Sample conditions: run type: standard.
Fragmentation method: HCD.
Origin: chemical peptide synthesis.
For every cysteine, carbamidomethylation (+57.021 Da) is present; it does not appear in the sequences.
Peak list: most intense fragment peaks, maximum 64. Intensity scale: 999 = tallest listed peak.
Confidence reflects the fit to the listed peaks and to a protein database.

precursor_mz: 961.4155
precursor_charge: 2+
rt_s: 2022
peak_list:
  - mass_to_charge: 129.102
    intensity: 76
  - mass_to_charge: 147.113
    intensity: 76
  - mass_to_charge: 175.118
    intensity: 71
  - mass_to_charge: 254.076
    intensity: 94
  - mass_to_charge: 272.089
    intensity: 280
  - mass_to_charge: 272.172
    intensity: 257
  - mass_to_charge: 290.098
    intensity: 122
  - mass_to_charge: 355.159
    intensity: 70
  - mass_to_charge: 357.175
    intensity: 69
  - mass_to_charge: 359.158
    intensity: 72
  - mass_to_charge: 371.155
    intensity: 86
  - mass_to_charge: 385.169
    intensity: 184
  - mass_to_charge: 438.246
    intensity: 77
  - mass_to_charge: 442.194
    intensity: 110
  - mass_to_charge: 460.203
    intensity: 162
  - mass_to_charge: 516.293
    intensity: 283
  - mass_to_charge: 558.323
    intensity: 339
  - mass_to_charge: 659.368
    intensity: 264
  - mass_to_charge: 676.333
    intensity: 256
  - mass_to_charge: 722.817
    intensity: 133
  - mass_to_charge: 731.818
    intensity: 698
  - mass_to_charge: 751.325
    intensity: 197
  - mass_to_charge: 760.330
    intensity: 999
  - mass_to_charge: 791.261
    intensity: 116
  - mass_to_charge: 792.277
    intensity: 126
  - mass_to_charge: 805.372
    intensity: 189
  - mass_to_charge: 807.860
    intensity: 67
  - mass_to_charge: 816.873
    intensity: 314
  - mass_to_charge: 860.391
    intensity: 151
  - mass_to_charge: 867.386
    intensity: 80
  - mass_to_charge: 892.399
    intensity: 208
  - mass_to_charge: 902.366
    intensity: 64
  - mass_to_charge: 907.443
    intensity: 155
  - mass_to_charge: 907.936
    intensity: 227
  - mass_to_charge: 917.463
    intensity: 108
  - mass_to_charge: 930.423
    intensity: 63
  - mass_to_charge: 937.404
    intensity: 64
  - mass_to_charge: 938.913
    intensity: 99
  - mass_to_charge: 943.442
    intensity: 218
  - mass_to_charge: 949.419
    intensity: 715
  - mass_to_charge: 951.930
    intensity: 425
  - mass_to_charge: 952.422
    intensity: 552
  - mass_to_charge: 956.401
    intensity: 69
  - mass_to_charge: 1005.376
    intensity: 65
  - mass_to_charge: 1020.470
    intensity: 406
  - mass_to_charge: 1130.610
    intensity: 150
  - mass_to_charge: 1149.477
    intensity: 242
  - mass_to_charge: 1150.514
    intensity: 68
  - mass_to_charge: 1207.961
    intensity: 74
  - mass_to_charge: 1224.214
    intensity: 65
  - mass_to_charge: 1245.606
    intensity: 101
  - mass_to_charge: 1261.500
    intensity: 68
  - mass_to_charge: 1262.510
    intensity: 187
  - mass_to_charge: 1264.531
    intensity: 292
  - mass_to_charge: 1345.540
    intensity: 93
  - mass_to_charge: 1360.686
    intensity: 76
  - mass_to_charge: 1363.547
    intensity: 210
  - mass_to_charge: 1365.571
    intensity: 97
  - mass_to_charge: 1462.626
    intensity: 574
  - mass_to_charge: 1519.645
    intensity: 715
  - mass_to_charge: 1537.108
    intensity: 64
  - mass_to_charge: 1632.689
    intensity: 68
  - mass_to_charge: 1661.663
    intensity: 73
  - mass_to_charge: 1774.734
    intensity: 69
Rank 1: DSSLGPTDEAGSECPFPR (99%)
PTMs: only the fixed ones
Monoisotopic mass: 1920.8160 Da
Precursor error: +0.2 ppm
Matched intensity: 64%
Backbone bonds with an ion: 14 of 17
Measured neutral mass: 1920.816 Da
Order taken from the database: D1-S2, D8-E9, P15-F16
Identified fragments:
y1 175.118
b3-H2O 272.089
y2 272.172
b3 290.098
int(GPTD) 371.155
b4-H2O 385.169
b5-H2O 442.194
b5 460.203
y4 516.293
y5 676.333
y13-H2O^2 722.817
y13^2 731.818
y14-H2O^2 751.325
y14^2 760.330
y6 805.372
y15-H2O^2 807.860
y15^2 816.873
y16^2 860.391
y7 892.399
b9 902.366
y8 949.419
parent-H2O^2 952.422
y9 1020.470
y11 1264.531
y12 1365.571
y13 1462.626
y14 1519.645